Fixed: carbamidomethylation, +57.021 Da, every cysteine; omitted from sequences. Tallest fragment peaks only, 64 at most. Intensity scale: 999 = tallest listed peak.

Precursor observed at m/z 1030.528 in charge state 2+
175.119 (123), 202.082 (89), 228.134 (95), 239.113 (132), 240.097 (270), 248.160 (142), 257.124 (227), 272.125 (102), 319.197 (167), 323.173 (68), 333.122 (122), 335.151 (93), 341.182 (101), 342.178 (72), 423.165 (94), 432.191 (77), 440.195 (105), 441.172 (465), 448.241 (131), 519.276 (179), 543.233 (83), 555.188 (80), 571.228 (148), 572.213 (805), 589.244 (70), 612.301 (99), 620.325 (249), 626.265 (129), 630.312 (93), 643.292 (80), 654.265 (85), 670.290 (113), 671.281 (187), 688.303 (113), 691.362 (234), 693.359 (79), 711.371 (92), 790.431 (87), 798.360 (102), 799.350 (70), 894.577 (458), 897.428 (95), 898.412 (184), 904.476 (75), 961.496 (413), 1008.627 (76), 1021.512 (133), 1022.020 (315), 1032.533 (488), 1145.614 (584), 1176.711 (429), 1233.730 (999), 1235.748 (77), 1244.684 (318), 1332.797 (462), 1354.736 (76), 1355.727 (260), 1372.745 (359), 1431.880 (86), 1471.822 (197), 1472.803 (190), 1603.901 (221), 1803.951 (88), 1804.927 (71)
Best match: QQSNMVQVIAGNVATAEATK (confidence 99%)
Molecular formula: C85H146N26O31S | Cleavages seen: 15 of 19 | Protein: Inosine-5'-monophosphate dehydrogenase (guaB, Q5LRT5) | Residues: 263-282 | Organism: Ruegeria pomeroyi | Order not fixed by the main ion series: S3-M5, T19-K20
Peak assignments:
175.119 123 none
202.082 89 SN internal
228.134 95 VQ internal
239.113 132 b2-H2O
240.097 270 b2-NH3
248.160 142 y2
257.124 227 b2
272.125 102 AEA internal
319.197 167 y3
323.173 68 none
333.122 122 SNM internal
335.151 93 none
341.182 101 none
342.178 72 AGNV internal
423.165 94 none
432.191 77 SNMV internal
440.195 105 none
441.172 465 b4-NH3
448.241 131 y4
519.276 179 y5
543.233 83 none
555.188 80 none
571.228 148 b5-H2O
572.213 805 b5-NH3
589.244 70 b5
612.301 99 none
620.325 249 y6
626.265 129 none
630.312 93 none
643.292 80 none
654.265 85 none
670.290 113 none
671.281 187 b6-NH3
688.303 113 b6
691.362 234 y7
693.359 79 none
711.371 92 none
790.431 87 y8
798.360 102 b7-H2O
799.350 70 none
894.577 458 none
897.428 95 b8-H2O
898.412 184 b8-NH3
904.476 75 y9
961.496 413 y10
1008.627 76 none
1021.512 133 prec-H2O++
1022.020 315 prec-NH3++
1032.533 488 y11
1145.614 584 y12
1176.711 429 none
1233.730 999 none
1235.748 77 none
1244.684 318 y13
1332.797 462 none
1354.736 76 y14-H2O
1355.727 260 y14-NH3
1372.745 359 y14
1431.880 86 none
1471.822 197 y15
1472.803 190 none
1603.901 221 none
1803.951 88 none
1804.927 71 none
Probably mixed in: VATSVGDVVGPANPPLVTLVR (2+, m/z 1031.09): y1 175.119, b7 630.312, y8 894.577, y9 1008.627, y11 1176.711, y12 1233.730, y13 1332.797

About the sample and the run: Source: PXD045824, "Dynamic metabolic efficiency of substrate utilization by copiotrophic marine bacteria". The study's record names Alteromonas macleodii and Ruegeria pomeroyi DSS-3. The sample: strain: DSS-3; material: cells; medium: acetate. Digestion enzyme: trypsin. The mass spectrometer was Orbitrap Fusion.